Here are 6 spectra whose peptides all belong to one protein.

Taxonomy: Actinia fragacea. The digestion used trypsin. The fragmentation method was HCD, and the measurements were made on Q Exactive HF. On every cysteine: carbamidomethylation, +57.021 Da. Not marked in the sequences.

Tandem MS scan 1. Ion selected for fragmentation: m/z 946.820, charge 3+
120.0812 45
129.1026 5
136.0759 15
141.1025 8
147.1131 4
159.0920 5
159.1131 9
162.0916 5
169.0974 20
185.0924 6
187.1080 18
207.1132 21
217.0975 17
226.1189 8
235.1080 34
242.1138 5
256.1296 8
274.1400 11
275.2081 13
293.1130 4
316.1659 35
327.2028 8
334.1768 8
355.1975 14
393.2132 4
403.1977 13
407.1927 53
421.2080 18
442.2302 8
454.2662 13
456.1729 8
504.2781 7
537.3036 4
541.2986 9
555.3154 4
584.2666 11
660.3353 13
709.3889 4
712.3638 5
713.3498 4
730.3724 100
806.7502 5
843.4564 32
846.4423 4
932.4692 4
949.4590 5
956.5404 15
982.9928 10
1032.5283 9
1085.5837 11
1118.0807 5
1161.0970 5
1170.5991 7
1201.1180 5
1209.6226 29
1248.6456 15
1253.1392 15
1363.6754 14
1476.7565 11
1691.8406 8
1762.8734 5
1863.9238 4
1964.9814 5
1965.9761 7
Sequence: FSVSPSGLVTTASQLDYEILPENDKK (confidence 99%)
Peak identities:
mz,ion
120.0812,imm(F)
129.1026,y1-H2O
136.0759,imm(Y)
147.1131,y1
185.0924,int SP
187.1080,y3-NH3++
207.1132,a2
217.0975,b2-H2O
235.1080,b2
242.1138,int PSG
256.1296,int SVS-H2O
274.1400,int SVS
275.2081,y2
293.1130,int YE
316.1659,b3-H2O
334.1768,b3
355.1975,int PSGL
393.2132,a4
403.1977,b4-H2O
421.2080,b4
454.2662,int PSGLV
456.1729,int PEND
504.2781,y4
555.3154,int PSGLVT
584.2666,int PENDK
712.3638,y6-H2O
713.3498,y6-NH3
730.3724,y6
843.4564,y7
932.4692,y16++
956.5404,y8
982.9928,y17++
1032.5283,y18++
1085.5837,y9
1161.0970,y21++
1201.1180,y22-NH3++
1209.6226,y22++
1248.6456,y10
1253.1392,y23++
1363.6754,y11
1476.7565,y12
1691.8406,y14
1762.8734,y15
1863.9238,y16
1964.9814,y17
1965.9761,y17 M+1

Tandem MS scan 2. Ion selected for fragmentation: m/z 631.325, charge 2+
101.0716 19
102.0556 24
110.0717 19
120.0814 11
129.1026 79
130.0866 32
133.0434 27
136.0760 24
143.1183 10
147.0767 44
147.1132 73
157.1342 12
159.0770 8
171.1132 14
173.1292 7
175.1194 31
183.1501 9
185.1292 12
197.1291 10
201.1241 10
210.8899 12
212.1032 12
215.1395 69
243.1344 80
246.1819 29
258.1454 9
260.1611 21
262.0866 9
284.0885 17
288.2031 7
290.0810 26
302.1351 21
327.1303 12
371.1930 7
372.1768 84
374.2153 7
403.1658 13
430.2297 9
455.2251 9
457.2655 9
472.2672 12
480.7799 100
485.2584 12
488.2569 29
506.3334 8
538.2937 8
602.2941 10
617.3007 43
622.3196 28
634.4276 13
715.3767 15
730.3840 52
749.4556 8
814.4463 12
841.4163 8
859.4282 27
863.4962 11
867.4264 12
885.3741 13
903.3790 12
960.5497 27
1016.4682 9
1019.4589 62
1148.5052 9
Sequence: EGDPNDKFIVK (confidence 99%)
Peak identities:
mz,ion
102.0556,a1
120.0814,imm(F)
129.1026,y1-H2O
130.0866,y1-NH3
147.1132,y1
159.0770,a2
246.1819,y2
284.0885,b3-H2O
327.1303,int DPN
455.2251,int PNDK
472.2672,y8-NH3++
480.7799,y8++
506.3334,y4
538.2937,y9++
602.2941,int PNDKF
622.3196,precursor-H2O++
634.4276,y5
715.3767,int PNDKFI
749.4556,y6
863.4962,y7
885.3741,b8-H2O
903.3790,b8
960.5497,y8
1016.4682,b9

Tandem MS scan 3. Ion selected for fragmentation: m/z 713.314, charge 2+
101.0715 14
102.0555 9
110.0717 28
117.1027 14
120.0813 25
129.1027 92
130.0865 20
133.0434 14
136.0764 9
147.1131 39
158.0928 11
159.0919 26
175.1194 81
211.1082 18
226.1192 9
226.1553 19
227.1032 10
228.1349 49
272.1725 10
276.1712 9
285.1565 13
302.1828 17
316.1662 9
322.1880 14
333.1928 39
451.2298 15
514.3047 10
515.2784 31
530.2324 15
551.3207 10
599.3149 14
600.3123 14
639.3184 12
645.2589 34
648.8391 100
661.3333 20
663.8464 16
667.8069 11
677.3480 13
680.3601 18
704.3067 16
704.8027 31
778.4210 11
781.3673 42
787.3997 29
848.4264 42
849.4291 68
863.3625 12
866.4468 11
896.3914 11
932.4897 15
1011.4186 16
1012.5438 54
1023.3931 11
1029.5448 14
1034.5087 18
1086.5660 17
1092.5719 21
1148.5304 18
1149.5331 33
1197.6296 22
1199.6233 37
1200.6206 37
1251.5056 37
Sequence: SGNRDDAFCIDR (confidence 99%)
Peak identities:
mz,ion
120.0813,imm(F)
133.0434,imm(C(cam))
158.0928,y1-NH3
175.1194,y1
530.2324,b5
645.2589,b6
704.3067,precursor-H2O++
704.8027,precursor-NH3++
781.3673,y6
863.3625,b8
896.3914,y7
1011.4186,y8
1023.3931,b9
1251.5056,b11
Likely also present: VQGQPKPEVEWK, 2+, precursor 712.88. Ions: y1 147.1131, b2 228.1349, b3 285.1565, y2 333.1928, y6 787.3997, y8 1012.5438, b10 1092.5719, y10 1197.6296

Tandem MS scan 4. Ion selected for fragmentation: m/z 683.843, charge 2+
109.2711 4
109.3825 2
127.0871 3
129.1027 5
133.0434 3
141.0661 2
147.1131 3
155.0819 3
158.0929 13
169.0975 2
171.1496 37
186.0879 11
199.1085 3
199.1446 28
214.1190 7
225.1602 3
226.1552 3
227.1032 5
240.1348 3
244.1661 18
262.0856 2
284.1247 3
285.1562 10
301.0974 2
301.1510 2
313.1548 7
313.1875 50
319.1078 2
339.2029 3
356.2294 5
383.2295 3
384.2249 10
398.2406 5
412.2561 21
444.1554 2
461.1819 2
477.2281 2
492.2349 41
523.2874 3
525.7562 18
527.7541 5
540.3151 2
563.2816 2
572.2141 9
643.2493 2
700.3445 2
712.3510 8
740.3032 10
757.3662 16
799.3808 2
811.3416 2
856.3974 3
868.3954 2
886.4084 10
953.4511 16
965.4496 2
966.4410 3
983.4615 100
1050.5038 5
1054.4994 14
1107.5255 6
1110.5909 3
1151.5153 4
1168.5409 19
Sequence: VVNAPEGCQPAPK (confidence 99%)
Peak identities:
mz,ion
129.1027,y1-H2O
133.0434,imm(C(cam))
147.1131,y1
158.0929,int NA-CO
169.0975,int AP
171.1496,a2
186.0879,int NA
199.1085,int PE-CO
199.1446,b2
214.1190,int VN
226.1552,y2-H2O
227.1032,int PE
244.1661,y2
284.1247,int PEG
285.1562,int VNA
313.1875,b3
356.2294,a4
384.2249,b4
412.2561,y4
444.1554,int PEGC
492.2349,y9++
523.2874,y5-NH3
527.7541,y10++
540.3151,y5
572.2141,int PEGCQ
700.3445,y6
757.3662,y7
868.3954,y8-H2O
886.4084,y8
965.4496,y9-H2O
966.4410,y9-NH3
983.4615,y9
1054.4994,y10
1151.5153,y11-NH3
1168.5409,y11

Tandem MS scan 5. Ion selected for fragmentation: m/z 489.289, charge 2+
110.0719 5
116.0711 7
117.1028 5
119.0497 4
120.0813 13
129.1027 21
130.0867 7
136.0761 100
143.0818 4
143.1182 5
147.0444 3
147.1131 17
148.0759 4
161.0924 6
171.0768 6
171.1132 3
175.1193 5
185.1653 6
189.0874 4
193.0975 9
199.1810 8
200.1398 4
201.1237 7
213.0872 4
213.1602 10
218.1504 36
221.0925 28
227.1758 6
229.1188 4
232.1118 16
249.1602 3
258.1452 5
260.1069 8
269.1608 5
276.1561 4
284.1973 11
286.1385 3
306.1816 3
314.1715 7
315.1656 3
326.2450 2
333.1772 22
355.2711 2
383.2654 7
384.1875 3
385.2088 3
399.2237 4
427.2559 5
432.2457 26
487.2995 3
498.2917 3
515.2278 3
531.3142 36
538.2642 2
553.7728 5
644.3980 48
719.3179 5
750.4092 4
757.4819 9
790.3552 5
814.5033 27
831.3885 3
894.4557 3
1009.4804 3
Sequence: YGILVVDAK (confidence 99%)
Peak identities:
mz,ion
129.1027,y1-H2O
130.0867,y1-NH3
136.0761,imm(Y)
143.1182,int GI-CO
147.1131,y1
171.1132,int GI
185.1653,int LV-CO
193.0975,a2
199.1810,int IL-CO
200.1398,y2-H2O
201.1237,y2-NH3
213.1602,int LV
218.1504,y2
221.0925,b2
227.1758,int IL
284.1973,int GIL
286.1385,int VDA
306.1816,a3
314.1715,int VVD
315.1656,y3-H2O
326.2450,int ILV
333.1772,y3
383.2654,int GILV
385.2088,int VVDA
427.2559,int LVVD
432.2457,y4
531.3142,y5
644.3980,y6
757.4819,y7
814.5033,y8

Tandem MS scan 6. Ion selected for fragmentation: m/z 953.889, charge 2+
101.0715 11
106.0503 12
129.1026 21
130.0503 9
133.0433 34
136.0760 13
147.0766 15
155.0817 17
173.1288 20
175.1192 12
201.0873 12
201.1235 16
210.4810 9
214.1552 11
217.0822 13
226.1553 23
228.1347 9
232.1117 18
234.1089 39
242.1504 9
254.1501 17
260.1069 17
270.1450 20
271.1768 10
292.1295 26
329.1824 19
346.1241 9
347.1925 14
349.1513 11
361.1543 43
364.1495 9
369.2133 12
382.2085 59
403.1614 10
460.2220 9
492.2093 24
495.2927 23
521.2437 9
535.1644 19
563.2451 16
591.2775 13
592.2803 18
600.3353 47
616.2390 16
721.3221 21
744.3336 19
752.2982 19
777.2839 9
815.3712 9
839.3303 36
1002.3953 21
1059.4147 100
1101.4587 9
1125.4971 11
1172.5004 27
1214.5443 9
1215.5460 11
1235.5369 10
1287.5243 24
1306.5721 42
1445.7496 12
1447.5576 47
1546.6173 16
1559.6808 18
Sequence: SICVCDIGYSGSTCGDR (confidence 99%)
Peak identities:
mz,ion
133.0433,imm(C(cam))
136.0760,imm(Y)
173.1288,a2
175.1192,y1
201.1235,b2
361.1543,b3
460.2220,b4
535.1644,int CVCD
752.2982,y7
839.3303,y8
1002.3953,y9
1059.4147,y10
1172.5004,y11
1287.5243,y12
1447.5576,y13
1546.6173,y14

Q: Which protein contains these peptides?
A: Protocadherin-like protein (LOC116305706, A0A6P8J133, Actinia tenebrosa).